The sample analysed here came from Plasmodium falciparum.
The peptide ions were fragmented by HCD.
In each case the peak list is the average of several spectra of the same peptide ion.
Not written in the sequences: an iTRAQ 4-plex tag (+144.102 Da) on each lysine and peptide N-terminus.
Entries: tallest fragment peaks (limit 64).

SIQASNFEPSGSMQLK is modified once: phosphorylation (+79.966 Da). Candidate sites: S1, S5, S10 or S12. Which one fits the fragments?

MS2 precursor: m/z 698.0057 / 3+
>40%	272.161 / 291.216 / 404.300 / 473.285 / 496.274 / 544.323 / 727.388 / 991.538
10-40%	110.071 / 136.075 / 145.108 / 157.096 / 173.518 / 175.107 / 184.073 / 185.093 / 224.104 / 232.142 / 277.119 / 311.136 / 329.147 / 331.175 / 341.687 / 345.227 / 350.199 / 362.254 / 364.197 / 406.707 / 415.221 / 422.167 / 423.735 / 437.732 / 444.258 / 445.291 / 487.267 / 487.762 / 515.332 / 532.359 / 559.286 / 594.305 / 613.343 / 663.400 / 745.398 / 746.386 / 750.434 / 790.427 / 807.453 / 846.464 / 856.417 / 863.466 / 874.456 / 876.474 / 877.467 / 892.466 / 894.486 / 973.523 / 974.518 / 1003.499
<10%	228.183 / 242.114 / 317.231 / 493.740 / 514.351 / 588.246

The peptide is SIQAS[Phospho]NFEPSGSMQLK; the site is S5. On the basis of b2+ at 345.227, b3+ at 473.285 and b4+ at 544.323, the site that fits is S5, not S1. A fit to y8++ at 496.274, y7+ at 894.486 and y8+ at 991.538 is obtained with S5 and not with S10. The signal assigned to y8++ at 496.274, y7+ at 894.486 and y8+ at 991.538 is compatible with S5 and not with S12.

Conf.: 99%
Annotated peaks: 291.216 y1+, 404.300 y2+, 532.359 y3+, 663.400 y4+, 750.434 y5+, 807.453 y6+, 894.486 y7+, 991.538 y8+, 496.274 y8++, 232.142 b1+, 345.227 b2+, 473.285 b3+, 544.323 b4+, 514.351 y3-H2O+, 515.332 y3-NH3+, 790.427 y6-NH3+, 876.474 y7-H2O+, 877.467 y7-NH3+, 973.523 y8-H2O+, 974.518 y8-NH3+, 487.267 y8-H2O++, 487.762 y8-NH3++, 613.343 b5-H3PO4+, 727.388 b6-H3PO4+, 874.456 b7-H3PO4+, 1003.499 b8-H3PO4+, 317.231 a2+, 445.291 a3+, 157.096 int(PS-CO), 185.093 int(PS), 224.104 int(PSG-H2O), 242.114 int(PSG), 277.119 int(FE), 329.147 int(PSGS), 588.246 int(PSGSMQ), 145.108 cleaved tag